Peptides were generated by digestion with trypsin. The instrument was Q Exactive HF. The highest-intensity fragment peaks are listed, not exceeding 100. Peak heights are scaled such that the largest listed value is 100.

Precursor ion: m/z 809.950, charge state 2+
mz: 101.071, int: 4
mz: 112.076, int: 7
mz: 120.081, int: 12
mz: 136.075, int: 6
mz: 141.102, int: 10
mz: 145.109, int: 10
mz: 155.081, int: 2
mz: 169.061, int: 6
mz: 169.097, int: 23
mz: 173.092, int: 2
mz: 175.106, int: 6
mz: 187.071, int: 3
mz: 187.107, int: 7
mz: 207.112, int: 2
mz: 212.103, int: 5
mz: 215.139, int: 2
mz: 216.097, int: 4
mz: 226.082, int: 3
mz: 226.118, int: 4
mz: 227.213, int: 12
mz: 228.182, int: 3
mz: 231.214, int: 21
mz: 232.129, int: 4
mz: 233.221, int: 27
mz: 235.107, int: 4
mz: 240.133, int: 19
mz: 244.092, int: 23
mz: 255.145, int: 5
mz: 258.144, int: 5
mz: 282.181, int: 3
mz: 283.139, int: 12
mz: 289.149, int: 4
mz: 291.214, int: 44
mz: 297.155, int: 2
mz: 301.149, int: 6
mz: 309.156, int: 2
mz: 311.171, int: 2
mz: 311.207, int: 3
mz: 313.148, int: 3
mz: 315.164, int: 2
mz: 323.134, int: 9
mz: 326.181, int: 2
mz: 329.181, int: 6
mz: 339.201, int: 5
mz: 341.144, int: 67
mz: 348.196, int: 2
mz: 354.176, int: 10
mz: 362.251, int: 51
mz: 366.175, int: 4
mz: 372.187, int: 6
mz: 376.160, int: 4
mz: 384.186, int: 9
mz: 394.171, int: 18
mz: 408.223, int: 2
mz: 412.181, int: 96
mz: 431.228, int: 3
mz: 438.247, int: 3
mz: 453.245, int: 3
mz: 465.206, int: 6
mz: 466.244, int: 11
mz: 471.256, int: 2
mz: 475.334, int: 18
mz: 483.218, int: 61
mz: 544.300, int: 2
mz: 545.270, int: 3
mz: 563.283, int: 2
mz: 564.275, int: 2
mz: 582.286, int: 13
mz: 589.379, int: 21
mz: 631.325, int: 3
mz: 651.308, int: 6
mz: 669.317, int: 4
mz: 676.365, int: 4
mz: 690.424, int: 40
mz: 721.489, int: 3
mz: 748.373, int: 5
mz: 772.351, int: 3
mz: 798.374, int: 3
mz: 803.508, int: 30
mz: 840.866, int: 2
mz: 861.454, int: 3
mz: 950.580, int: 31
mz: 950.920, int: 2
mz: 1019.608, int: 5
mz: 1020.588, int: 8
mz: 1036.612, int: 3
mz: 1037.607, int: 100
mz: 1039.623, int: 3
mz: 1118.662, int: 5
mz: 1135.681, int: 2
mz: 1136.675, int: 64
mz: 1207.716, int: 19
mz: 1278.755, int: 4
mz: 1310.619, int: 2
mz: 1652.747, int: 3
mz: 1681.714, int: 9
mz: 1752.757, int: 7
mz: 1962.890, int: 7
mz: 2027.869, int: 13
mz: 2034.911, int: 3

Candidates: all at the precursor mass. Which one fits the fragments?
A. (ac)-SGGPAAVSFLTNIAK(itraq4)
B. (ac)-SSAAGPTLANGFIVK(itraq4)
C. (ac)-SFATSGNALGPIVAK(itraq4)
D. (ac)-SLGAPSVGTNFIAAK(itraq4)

A, which is (ac)-SGGPAAVSFLTNIAK(itraq4). Matched b and y ions: 18 for A, 1 for B, 2 for C and 2 for D.

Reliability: very strong, 99%
Peak labels: 291.214 y1, 362.251 y2, 475.334 y3, 589.379 y4, 690.424 y5, 803.508 y6, 950.580 y7, 1037.607 y8, 1136.675 y9, 1207.716 y10, 1278.755 y11, 187.071 b2, 244.092 b3, 341.144 b4, 412.181 b5, 483.218 b6, 582.286 b7, 669.317 b8, 1020.588 y8-NH3, 1118.662 y9-H2O, 169.061 b2-H2O, 226.082 b3-H2O, 323.134 b4-H2O, 394.171 b5-H2O, 465.206 b6-H2O, 564.275 b7-H2O, 651.308 b8-H2O, 798.374 b9-H2O, 216.097 a3, 313.148 a4, 384.186 a5, 141.102 int(PA-CO), 155.081 int(GP), 169.097 int(PA), 187.107 int(VS), 207.112 int(SF-CO), 212.103 int(GGP), 215.139 int(LT), 226.118 int(GPA), 235.107 int(SF), 240.133 int(PAA), 258.144 int(AVS), 283.139 int(GGPA), 297.155 int(GPAA), 311.171 int(LTN-H2O), 329.181 int(LTN), 339.201 int(PAAV), 120.081 imm F, 145.109 whole tag